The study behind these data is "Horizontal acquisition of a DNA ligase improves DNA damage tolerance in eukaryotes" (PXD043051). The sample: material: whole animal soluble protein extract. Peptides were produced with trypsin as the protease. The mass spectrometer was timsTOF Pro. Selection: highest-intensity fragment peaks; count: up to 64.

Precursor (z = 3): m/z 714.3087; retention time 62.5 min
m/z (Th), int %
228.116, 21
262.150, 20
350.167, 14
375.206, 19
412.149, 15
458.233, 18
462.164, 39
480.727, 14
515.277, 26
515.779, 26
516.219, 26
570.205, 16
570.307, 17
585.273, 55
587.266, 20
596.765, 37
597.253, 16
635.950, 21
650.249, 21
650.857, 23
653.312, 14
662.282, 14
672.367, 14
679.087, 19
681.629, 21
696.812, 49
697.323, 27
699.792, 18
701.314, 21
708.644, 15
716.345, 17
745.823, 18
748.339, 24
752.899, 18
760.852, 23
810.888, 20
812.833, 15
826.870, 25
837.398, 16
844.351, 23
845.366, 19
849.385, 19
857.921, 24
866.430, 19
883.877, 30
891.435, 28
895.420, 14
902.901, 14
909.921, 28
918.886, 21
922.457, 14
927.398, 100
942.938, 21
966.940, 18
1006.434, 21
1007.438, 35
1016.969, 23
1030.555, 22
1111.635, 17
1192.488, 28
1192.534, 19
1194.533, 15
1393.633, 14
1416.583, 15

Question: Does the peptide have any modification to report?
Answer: No modifications to list.

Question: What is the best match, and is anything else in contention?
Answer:
1. TWSDMQSLWSGNYHSADR (confidence 99%)

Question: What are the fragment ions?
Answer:
mz,ion
585.273,y5
748.339,y6 +Y
1006.434,y9 +SGN
1192.534,y10 +W
596.765,y10(2+)
653.312,y11(2+) +L
696.812,y12(2+) +S
760.852,y13(2+) +Q
883.877,y15(2+) +DM
927.398,y16(2+) +S
845.366,y7-17
918.886,y16-17(2+)
708.644,p-17(3+)
462.164,internal-SDMQ